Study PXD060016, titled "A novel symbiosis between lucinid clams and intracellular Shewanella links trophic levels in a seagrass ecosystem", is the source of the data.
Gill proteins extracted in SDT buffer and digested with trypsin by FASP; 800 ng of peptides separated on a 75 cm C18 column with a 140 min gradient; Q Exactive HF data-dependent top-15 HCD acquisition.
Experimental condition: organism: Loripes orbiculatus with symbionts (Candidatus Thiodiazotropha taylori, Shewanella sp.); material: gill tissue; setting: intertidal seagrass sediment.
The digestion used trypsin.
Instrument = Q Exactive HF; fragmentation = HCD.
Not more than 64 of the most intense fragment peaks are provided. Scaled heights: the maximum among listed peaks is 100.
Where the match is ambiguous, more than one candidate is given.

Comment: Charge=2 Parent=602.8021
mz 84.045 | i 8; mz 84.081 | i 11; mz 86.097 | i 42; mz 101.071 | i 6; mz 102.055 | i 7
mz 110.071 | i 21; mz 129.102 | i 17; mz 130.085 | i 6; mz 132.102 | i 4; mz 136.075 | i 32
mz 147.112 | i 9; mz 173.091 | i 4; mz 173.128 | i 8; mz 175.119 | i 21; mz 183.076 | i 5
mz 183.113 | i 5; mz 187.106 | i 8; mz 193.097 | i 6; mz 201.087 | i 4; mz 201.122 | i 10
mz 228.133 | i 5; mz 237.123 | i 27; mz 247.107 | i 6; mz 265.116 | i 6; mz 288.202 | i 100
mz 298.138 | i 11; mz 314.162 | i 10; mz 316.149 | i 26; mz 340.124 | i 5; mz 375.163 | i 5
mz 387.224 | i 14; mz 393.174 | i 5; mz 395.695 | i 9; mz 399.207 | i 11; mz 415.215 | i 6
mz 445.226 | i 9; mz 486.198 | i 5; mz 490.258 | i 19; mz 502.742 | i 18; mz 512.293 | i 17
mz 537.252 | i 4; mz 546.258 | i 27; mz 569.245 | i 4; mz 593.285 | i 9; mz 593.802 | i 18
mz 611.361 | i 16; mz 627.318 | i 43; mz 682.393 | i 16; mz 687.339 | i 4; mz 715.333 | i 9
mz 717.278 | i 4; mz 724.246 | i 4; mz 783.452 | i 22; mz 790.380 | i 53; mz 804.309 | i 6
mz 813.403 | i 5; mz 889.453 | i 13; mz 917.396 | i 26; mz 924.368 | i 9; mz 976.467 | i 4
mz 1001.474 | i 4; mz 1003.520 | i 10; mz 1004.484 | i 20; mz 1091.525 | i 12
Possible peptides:
#1 LSDVYHSDLR [secure]
Modified residues: none
Chemical formula: C52H81N15O18
Precursor error: +1.0 ppm
Matched intensity: 65%
Bond coverage: 8 of 9
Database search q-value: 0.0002
Stretches of unproven order: S7-D8
Ions assigned: 86.097 (imm L/I), 110.071 (imm H), 136.075 (imm Y), 173.128 (a2), 175.119 (y1), 183.113 (b2-H2O), 201.122 (b2), 288.202 (y2), 298.138 (b3-H2O), 314.162 (y5^2), 316.149 (b3), 340.124 (internal-HSD), 387.224 (a4), 395.695 (y6^2), 415.215 (b4), 445.226 (y7^2), 490.258 (y4), 502.742 (y8^2), 537.252 (y9-H2O^2), 546.258 (y9^2), 593.802 (precursor-H2O^2), 627.318 (y5), 687.339 (a6), 715.333 (b6), 790.380 (y6), 889.453 (y7), 917.396 (b8), 1004.484 (y8)